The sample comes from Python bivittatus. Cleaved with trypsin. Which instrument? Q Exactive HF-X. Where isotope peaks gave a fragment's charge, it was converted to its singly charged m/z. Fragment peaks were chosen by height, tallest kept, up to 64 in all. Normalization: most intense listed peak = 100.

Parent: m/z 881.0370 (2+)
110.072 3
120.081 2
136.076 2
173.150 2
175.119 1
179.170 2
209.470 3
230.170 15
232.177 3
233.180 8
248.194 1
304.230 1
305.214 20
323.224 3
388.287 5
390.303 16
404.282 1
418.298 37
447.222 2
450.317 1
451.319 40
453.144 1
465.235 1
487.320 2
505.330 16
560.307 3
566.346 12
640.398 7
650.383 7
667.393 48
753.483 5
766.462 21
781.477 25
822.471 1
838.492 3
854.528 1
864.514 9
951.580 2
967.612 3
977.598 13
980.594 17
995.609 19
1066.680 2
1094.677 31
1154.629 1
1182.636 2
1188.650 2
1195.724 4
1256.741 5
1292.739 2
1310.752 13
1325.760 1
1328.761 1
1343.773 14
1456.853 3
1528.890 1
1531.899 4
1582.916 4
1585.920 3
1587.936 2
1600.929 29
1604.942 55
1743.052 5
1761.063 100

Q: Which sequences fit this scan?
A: (+304.21)-ISYLTLVTDK(+304.21), 99%

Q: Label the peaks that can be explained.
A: precursor (1761.063) | y3 (667.393) | y1 (451.319) | b1 (418.298) | b7 (1094.677) | b4 (781.477) | y4 (766.462) | tag ion (305.214) | b6 (995.609) | y6 (980.594) | a1 (390.303) | b2 (505.330) | y9 (1343.773) | b6-H2O (977.598) | b9 (1310.752) | y2 (566.346) | b5-H2O (864.514) | b3-H2O (650.383) | a3 (640.398) | y8 (1256.741) | a4 (753.483) | b8 (1195.724) | a6 (967.612) | b2-H2O (487.320) | b9-H2O (1292.739) | imm. Y (136.076) | a7 (1066.680) | y9-H2O (1325.760) | internal SYLT (465.235)

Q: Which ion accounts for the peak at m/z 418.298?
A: The peak at m/z 418.298 is assigned to b1, which represents the first residue (I), charge 1+.

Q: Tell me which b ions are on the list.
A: b1, b2, b4, b6, b7, b8 and b9.

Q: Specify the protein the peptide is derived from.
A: Autophagy protein 5 (ATG5, A0A9F2N7P3), residues 42 to 51.

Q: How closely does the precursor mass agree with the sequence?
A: The m/z calculates to 881.0363, so the error is +0.8 ppm.